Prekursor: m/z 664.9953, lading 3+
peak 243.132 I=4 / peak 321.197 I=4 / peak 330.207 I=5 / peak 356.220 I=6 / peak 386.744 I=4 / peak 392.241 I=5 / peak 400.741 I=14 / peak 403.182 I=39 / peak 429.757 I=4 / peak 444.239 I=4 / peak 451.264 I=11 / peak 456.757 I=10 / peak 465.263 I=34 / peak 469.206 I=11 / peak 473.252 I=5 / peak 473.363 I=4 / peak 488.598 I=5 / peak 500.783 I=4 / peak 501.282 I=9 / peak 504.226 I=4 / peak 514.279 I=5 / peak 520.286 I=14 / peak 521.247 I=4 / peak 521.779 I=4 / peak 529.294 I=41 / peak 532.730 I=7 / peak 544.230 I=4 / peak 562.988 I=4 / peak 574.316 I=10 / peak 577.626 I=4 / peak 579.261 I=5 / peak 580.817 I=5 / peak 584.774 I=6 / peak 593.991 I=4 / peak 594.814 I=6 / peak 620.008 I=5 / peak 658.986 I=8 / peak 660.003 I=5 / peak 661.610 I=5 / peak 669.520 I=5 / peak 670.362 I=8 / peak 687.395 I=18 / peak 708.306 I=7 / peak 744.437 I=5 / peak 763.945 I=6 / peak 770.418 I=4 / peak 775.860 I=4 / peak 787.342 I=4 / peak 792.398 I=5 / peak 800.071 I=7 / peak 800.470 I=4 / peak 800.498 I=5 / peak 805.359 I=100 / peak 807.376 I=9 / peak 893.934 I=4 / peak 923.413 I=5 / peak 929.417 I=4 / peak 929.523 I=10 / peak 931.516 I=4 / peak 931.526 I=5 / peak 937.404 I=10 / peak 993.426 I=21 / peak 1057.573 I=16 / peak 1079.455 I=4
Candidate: QFRAALLEAGMPESTEDK
Confidence: 99%
Molecular formula: C85H137N23O30S
Theoretical neutral mass: 1991.9622 Da
Error: +0.9 ppm
Cleavages seen: 9 of 17
Taxon: Mus musculus
Stretches of unproven order: Q1-A5, S14-K18
Explained peaks:
mz,ion
579.261,y(5)
708.306,y(6)
805.359,y(7)
403.182,y(7)++
993.426,y(9)
532.730,y(10)++
574.316,b(5)
687.395,b(6)
800.470,b(7)
400.741,b(7)++
929.523,b(8)
465.263,b(8)++
500.783,b(9)++
1057.573,b(10)
529.294,b(10)++
594.814,b(11)++
787.342,y(7)-H2O
243.132,b(4)-H2O++
670.362,b(6)-NH3
456.757,b(8)-NH3++
520.286,b(10)-H2O++
658.986,precursor-H2O+++
356.220,LLE internal
544.230,PESTE internal

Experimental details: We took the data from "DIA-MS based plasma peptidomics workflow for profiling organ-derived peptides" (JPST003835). Source species: Mus musculus. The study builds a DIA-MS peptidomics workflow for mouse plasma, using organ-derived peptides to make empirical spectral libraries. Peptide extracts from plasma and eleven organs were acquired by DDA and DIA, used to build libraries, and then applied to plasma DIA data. The sample: material: hippocampus; extract: endogenous peptide extract. The peptides were measured without protease digestion. MS instrument: timsTOF HT.